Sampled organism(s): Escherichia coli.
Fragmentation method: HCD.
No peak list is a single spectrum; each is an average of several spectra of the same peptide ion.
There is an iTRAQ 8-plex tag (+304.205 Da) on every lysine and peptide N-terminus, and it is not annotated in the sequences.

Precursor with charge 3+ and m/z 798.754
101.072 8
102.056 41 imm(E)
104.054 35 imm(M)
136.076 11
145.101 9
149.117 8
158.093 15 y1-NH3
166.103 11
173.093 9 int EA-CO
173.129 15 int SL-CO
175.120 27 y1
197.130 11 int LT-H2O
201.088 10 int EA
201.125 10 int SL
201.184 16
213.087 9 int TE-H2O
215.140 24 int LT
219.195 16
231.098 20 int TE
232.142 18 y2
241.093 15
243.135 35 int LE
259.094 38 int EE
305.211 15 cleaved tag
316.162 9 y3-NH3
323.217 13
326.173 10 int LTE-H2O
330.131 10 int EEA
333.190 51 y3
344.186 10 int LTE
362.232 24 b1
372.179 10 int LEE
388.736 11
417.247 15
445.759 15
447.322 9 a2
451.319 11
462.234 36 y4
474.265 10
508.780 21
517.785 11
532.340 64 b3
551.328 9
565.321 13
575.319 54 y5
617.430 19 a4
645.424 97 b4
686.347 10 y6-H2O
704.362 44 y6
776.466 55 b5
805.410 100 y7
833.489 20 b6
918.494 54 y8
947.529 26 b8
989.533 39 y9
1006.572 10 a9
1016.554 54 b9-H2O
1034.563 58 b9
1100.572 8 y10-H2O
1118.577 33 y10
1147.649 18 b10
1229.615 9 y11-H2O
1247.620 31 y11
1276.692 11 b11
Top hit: GLGIMGGGSLEEALTELETGR (confidence 0.99)
Mods: only the fixed ones
Chemical formula: C94[13C]7H172N27[15N]O36S
Explained intensity: 86%
Protein's organism: Escherichia coli
Stretches of unproven order: L2-G3